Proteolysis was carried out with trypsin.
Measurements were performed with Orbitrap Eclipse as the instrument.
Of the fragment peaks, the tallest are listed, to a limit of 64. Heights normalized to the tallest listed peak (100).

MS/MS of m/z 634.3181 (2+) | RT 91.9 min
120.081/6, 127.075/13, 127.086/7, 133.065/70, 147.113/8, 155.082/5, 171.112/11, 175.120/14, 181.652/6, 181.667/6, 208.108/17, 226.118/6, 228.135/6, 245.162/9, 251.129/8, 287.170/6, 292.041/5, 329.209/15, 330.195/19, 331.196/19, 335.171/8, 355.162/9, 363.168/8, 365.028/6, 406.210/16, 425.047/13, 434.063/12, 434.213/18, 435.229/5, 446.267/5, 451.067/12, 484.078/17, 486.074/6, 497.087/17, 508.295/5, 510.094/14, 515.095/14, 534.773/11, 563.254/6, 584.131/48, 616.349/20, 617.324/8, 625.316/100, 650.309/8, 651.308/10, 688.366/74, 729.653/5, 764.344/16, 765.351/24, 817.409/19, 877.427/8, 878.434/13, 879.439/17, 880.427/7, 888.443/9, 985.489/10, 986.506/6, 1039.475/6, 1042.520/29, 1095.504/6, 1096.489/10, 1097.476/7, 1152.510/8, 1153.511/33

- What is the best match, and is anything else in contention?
  QPGPAEPELSSR (prob. 99%)

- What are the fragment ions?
  175.120: y1; 208.108: b2-H2O; 226.118: b2; 355.162: int. GPAE; 363.168: b4-NH3; 625.316: precursor-H2O²⁺; 688.366: y6; 817.409: y7; 888.443: y8; 1042.520: y10

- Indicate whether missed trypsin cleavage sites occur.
  No missed sites.

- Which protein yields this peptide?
  Signal peptidase I (lepB, P9WKA1), residues 12 to 23.

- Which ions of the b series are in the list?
  b2.

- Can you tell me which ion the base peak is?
  That's precursor-H2O²⁺ at m/z 625.316, in other words the whole peptide after loss of water.